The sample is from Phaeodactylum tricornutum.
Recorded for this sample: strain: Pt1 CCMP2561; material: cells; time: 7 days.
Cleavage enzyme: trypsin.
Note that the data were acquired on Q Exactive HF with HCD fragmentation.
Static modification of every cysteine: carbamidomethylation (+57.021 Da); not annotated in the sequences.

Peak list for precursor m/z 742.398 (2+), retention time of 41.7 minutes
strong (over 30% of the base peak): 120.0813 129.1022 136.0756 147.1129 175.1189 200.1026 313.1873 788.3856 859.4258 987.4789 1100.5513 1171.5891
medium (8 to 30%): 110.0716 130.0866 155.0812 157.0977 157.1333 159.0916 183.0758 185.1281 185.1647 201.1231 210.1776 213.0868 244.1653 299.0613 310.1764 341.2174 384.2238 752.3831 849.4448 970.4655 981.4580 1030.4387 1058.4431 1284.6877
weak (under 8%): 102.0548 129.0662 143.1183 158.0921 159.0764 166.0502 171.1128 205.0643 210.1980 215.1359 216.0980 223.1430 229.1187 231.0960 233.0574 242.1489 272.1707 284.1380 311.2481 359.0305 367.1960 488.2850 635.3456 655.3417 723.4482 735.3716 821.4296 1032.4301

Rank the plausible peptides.
AQLALQAGNEELAR (confidence 99%)

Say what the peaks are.
- imm E, 102.0548
- int. AG, 129.0662
- int. LA-28, 157.1333
- y1-17, 158.0921
- y1, 175.1189
- b2-17, 183.0758
- int. LA, 185.1281
- b2, 200.1026
- int. QL, 242.1489
- b3, 313.1873
- b4-17, 367.1960
- b4, 384.2238
- y4, 488.2850
- y7, 788.3856
- b9-18, 849.4448
- y8, 859.4258
- y9-17, 970.4655
- y9, 987.4789
- y10, 1100.5513
- y11, 1171.5891
- y12, 1284.6877

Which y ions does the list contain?
y1, y4, y7, y8, y9, y10, y11 and y12.

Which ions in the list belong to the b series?
b2, b3 and b4.